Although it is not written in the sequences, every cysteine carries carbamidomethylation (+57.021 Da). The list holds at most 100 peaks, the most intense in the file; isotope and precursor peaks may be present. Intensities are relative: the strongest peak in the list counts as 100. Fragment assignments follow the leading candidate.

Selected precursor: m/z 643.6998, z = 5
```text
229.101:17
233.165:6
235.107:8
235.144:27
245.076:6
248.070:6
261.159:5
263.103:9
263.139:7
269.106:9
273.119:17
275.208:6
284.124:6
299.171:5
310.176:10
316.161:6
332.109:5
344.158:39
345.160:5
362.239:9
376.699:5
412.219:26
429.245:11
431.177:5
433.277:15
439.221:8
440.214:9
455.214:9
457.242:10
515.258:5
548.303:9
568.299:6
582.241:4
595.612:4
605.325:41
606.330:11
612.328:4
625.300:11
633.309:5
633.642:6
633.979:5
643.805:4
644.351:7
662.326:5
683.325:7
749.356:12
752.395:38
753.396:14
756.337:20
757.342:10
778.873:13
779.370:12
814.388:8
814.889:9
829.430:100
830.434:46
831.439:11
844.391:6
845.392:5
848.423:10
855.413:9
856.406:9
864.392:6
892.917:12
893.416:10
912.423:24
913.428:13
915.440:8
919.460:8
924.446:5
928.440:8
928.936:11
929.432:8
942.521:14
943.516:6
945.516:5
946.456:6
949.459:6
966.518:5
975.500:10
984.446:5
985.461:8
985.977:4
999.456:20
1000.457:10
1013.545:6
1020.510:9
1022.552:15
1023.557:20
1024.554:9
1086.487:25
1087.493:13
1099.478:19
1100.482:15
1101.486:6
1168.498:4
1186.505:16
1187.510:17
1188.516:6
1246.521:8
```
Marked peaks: 275.208 is y2; 362.239 is y3; 376.699 is y7++; 433.277 is y4; 548.303 is y5; 605.325 is y6; 606.330 is y6 iso1; 633.309 is b16+++; 633.642 is b16+++ iso1; 633.979 is b16+++ iso2; 752.395 is y7; 753.396 is y7 iso1; 912.423 is y8; 913.428 is y8 iso1; 949.459 is b16++; 999.456 is y9; 1000.457 is y9 iso1; 1086.487 is y10; 1087.493 is y10 iso1; 1246.521 is y11
Interpretation: LPMPNLRDELHHSGWNACSSCFGDASKK (prob. 0.90)
Modified residues: only the fixed ones
Formula: C136H208N42O43S3
Backbone bonds with an ion: 11 of 27
Protein: Methanethiol oxidase (selenbp1, A0A8C4DN00)
Taxon: Dicentrarchus labrax
Observed mass: 3213.463 Da
Residues whose order the peaks leave open: L1-N16

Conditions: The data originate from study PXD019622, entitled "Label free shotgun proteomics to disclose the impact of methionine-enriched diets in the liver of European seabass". Species of origin: Dicentrarchus labrax. Sample conditions: material: liver; time: 85 days of feeding. Peptides were generated by digestion with trypsin. For these measurements the instrument was Q Exactive.